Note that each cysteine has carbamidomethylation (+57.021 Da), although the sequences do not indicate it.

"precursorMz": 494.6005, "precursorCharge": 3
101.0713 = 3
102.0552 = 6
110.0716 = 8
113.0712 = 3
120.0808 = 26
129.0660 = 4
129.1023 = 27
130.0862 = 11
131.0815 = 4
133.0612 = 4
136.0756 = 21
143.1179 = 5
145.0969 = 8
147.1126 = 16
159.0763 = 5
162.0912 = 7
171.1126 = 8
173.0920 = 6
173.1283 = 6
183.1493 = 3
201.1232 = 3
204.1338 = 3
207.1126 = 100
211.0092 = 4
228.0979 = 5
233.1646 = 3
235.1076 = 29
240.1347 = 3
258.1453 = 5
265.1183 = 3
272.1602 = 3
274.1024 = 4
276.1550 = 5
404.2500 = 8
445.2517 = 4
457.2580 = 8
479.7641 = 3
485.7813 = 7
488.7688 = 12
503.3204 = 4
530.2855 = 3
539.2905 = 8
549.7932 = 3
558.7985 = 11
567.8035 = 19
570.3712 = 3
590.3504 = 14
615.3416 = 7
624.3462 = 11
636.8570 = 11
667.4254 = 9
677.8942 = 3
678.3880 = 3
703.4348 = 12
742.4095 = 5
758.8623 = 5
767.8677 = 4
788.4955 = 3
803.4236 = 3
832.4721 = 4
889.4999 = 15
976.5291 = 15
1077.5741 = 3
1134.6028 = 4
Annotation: 147.1126 -> y1+, 276.1550 -> y2+, 404.2500 -> y3+, 503.3204 -> y4+, 590.3504 -> y5+, 703.4348 -> y6+, 832.4721 -> y7+, 889.4999 -> y8+, 445.2517 -> y8++, 976.5291 -> y9+, 488.7688 -> y9++, 1077.5741 -> y10+, 539.2905 -> y10++, 1134.6028 -> y11+, 567.8035 -> y11++, 624.3462 -> y12++, 235.1076 -> b2+, 129.1023 -> y1-H2O+, 130.0862 -> y1-NH3+, 258.1453 -> y2-H2O+, 479.7641 -> y9-H2O++, 530.2855 -> y10-H2O++, 558.7985 -> y11-H2O++, 615.3416 -> y12-H2O++, 207.1126 -> a2+, 131.0815 -> int GT-CO, 143.1179 -> int LG-CO, 159.0763 -> int GT, 171.1126 -> int LG, 173.1283 -> int LS-CO, 201.1232 -> int LS, 272.1602 -> int LGT, 274.1024 -> int SGE, 102.0552 -> immonium E, 120.0808 -> immonium F
Possible peptides:
#1 SFLGTSGELSVKEK	0.99
Modified residues: none; Monoisotopic mass: 1480.7773 Da; Mass error: +1.6 ppm; Protein match: Inactive tyrosine-protein kinase PEAK1 (PEAK1, Q9H792); Protein positions: 643-656

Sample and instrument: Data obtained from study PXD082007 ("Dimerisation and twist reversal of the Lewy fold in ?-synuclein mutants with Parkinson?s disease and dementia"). The material is from Homo sapiens. Experimental condition: material: brain; extract: sarkosyl-insoluble fraction; clinical group: Parkinson's disease; method: label-free LC-MS/MS, Q Exactive Plus. Protease for the digest: trypsin. The peptide ions were fragmented by HCD.